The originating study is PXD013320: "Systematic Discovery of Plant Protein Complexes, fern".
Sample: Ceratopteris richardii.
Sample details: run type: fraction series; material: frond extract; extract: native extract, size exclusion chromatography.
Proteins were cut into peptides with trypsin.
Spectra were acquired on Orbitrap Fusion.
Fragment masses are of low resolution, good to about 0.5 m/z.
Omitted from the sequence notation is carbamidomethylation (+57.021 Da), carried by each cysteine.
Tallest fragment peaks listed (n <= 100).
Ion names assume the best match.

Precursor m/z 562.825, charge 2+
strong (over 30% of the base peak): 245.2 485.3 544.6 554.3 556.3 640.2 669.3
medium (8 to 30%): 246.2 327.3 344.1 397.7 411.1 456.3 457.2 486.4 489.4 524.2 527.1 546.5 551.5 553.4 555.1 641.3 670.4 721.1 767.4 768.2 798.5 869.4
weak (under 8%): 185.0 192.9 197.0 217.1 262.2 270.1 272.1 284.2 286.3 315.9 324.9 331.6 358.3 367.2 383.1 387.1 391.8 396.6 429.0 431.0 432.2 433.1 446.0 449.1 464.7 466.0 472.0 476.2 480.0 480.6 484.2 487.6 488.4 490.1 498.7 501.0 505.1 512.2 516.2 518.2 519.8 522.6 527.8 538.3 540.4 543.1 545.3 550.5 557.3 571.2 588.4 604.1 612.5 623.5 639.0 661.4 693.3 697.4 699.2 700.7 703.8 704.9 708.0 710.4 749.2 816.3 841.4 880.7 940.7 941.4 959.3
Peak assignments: y4 (485.3), y5 +A (556.3), y6 +L (669.3), y7 +E (798.5), y8 +A (869.4), b2 +AL (185.0), b4 +AA (327.3), b5 +E (456.3), b7 +LA (640.2), precursor-H2O++ (554.3), b5 iso1 (457.2), y4 iso1 (486.4), y5 iso1 (557.3), b7 iso1 (641.3), y6 iso1 (670.4)
Shortlist: {"ALAAELAPNVR": 0.99}
Formula: C49H85N15O15; Calculated monoisotopic mass: 1123.6350 Da; Intensity explained: 41%; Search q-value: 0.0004